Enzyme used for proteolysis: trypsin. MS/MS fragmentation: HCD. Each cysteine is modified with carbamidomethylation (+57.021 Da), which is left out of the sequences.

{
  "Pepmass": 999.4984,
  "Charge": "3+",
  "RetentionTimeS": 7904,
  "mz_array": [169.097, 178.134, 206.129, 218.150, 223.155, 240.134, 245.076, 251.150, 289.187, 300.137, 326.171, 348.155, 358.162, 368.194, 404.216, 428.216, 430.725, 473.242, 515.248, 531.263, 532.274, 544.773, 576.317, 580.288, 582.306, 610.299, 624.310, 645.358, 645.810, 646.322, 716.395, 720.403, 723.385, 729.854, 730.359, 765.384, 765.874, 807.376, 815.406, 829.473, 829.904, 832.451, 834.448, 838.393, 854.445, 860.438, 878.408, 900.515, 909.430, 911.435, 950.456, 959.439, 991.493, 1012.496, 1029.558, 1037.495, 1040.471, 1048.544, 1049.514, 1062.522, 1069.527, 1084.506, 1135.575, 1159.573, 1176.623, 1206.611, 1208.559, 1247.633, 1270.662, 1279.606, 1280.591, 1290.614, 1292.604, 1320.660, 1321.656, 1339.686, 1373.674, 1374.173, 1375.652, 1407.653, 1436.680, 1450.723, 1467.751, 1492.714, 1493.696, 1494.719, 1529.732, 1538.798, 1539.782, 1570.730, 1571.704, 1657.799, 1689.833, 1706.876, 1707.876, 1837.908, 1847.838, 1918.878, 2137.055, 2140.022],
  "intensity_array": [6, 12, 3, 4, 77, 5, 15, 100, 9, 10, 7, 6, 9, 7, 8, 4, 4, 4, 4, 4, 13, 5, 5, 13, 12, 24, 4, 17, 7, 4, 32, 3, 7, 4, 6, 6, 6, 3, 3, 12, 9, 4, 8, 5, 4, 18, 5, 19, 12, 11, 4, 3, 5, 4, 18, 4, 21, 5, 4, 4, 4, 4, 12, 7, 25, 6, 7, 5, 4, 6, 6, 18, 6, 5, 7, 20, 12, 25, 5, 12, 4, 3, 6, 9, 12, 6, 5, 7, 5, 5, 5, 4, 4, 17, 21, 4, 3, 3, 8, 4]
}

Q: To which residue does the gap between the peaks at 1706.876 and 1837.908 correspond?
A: It works out to 131.032, which fits methionine (M) (residue mass 131.040).

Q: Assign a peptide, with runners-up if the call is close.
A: HLPLDFHPMAMPAAQYFEAIALQDAAK
ID confidence: high, 99%
Competing matches: none found

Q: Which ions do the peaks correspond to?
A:
- PA internal, 169.097
- y2, 218.150
- a2, 223.155
- PAA internal, 240.134
- b2, 251.150
- y3, 289.187
- PMA internal, 300.137
- PLD internal, 326.171
- FEA internal, 348.155
- PAAQ internal, 368.194
- y4, 404.216
- ALQD internal, 428.216
- b7++, 430.725
- PLDF internal, 473.242
- y5-NH3, 515.248
- y5, 532.274
- b9++, 544.773
- b5, 576.317
- b10++, 580.288
- PLDFH internal, 610.299
- y6, 645.358
- b11++, 645.810
- y7, 716.395
- b6, 723.385
- b13++, 729.854
- b13++ M+1, 730.359
- b14++, 765.384
- y8, 829.473
- a7, 832.451
- b7, 860.438
- y9, 900.515
- y10, 1029.558
- b18-NH3++, 1040.471
- b19++, 1084.506
- b10, 1159.573
- y11, 1176.623
- b11, 1290.614
- y12, 1339.686
- y25++, 1373.674
- y25++ M+1, 1374.173
- y13-NH3, 1450.723
- y13, 1467.751
- b14, 1529.732
- y14, 1538.798
- b15, 1657.799
- y16-NH3, 1689.833
- y16, 1706.876
- y16 M+1, 1707.876
- y17, 1837.908
- y20, 2137.055

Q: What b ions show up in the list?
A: b2, b5, b6, b7, b9, b10, b11, b13, b14, b15 and b19.

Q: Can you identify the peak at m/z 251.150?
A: The ion at m/z 251.150 is b2, corresponding to the first 2 residues (HL), charge 1+.

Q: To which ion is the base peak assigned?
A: The annotation at m/z 251.150 is b2, which stands for the first 2 residues (HL), charge 1+.